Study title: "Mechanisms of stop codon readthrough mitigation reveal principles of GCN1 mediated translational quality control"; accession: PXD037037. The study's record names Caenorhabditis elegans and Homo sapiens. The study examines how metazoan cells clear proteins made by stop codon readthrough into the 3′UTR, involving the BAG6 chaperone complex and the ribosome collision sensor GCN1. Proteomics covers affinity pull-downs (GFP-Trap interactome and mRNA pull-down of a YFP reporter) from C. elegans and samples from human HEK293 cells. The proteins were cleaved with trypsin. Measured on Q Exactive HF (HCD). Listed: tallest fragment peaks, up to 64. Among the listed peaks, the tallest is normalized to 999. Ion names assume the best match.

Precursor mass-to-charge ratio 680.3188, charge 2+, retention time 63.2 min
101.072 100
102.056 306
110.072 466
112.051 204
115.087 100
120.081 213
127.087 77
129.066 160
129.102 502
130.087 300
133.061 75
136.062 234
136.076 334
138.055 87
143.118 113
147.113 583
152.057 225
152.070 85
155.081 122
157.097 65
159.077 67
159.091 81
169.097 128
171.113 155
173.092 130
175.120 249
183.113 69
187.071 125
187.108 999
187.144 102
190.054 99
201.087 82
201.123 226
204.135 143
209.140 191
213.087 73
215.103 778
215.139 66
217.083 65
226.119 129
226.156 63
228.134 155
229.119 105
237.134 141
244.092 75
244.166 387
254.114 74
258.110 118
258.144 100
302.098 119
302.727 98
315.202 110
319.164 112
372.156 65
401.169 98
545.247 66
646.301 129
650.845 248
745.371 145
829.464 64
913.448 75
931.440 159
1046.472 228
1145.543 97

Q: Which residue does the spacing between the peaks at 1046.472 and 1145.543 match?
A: The spacing comes out at 99.071. That corresponds to valine (V), residue mass 99.068.

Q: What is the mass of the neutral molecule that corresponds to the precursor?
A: 1358.623 Da, i.e. (m/z − 1.00728) × 2.

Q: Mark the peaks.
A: a_2 (187.108); b_2 (215.103); y_1 (147.113); y_1-H2O (129.102); y_2 (244.166); E immonium (102.056); y_1-NH3 (130.087); y_10 (1046.472); y_9 (931.440); y_7 (745.371); y_6 (646.301); int(DGE) (302.098); y_3 (315.202); int(VDGE) (401.169); y_11 (1145.543); y_5 (545.247); y_2-H2O (226.156)

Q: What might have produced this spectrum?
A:
- DVVDGEVTDDAPK (0.99)

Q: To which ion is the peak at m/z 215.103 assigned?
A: m/z 215.103, ion b_2, the first 2 residues (DV), charge 1+.

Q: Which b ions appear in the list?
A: b2.

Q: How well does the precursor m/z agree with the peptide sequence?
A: The mass error is +2.1 ppm, as the calculated m/z is 680.3174.

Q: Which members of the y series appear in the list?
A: y1, y2, y3, y5, y6, y7, y9, y10 and y11.